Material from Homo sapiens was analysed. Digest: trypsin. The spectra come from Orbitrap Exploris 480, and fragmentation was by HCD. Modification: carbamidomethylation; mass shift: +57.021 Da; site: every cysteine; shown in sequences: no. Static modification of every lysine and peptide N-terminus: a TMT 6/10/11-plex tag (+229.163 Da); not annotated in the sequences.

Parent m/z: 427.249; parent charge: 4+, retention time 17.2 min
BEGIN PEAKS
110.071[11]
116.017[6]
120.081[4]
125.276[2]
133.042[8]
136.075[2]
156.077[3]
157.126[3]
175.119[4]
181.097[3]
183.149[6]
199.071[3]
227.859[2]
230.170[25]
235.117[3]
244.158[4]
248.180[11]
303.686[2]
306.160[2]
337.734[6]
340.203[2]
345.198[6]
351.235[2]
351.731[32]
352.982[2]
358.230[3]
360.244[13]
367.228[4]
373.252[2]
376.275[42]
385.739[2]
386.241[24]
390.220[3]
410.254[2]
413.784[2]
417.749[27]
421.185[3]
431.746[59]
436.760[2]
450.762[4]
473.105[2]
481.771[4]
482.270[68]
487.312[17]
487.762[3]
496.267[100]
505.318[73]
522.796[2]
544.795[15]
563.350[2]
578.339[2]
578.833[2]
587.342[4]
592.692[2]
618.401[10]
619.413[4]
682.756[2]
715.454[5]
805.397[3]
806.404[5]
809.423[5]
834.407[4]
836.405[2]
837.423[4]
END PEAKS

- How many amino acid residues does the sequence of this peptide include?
  Peptide length = 8 residues.

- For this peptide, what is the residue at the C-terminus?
  K = lysine.

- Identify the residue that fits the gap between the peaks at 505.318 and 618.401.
  Measured gap 113.083 versus residue mass 113.084: a match to leucine or isoleucine (L/I).

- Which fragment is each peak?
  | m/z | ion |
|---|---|
| 376.275 | y1 +K |
| 505.318 | y2 +E |
| 618.401 | y3 +L |
| 715.454 | y4 +P |
| 358.230 | y4^2 |
| 345.198 | b1 +D |
| 351.731 | b2^2 +K |
| 431.746 | b3^2 +C |
| 496.267 | b4^2 +E |
| 544.795 | b5^2 +P |
| 487.312 | y2-H2O |
| 244.158 | y2-H2O^2 |
| 133.042 | immonium C(cam) |
| 230.170 | whole tag |

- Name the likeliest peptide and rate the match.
  1. DKCEPLEK (very strong, 99%)

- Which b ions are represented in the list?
  b1, b2, b3, b4 and b5.